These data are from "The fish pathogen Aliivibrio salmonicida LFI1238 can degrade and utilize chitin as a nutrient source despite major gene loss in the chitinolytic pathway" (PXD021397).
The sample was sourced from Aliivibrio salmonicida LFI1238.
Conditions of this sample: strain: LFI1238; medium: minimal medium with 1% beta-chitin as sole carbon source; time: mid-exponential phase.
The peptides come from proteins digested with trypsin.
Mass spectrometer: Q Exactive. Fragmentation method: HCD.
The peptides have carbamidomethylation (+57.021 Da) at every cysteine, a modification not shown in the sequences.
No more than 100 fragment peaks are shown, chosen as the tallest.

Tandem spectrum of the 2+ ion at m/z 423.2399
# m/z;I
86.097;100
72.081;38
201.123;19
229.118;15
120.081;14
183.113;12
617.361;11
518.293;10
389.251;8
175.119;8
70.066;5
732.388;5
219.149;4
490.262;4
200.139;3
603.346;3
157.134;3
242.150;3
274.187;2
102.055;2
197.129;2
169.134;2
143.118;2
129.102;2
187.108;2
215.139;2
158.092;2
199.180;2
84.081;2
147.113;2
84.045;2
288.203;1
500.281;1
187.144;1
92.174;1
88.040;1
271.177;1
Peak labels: 72.081 = imm V; 84.045 = imm E-H2O; 86.097 = imm L/I; 88.040 = imm D; 102.055 = imm E; 158.092 = y1-NH3+; 175.119 = y1+; 187.144 = int TL-CO; 197.129 = int TL-H2O; 201.123 = a2+; 215.139 = int TL; 229.118 = b2+; 271.177 = y2-NH3+; 288.203 = y2+; 389.251 = y3+; 500.281 = y4-H2O+; 518.293 = y4+; 617.361 = y5+; 732.388 = y6+
Best candidate: LDVETLR - confident, 99%
Mods: none
Chemical formula: C36H64N10O13
Error: -0.2 ppm
Share of listed intensity explained: 77%
Bond coverage: 6 of 6
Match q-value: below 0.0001
Protein match: Serine--tRNA ligase (serS, B6ENN5)
Location: 25-31
Taxon: Aliivibrio salmonicida
Measured neutral mass: 844.465 Da
Residues whose order the peaks leave open: none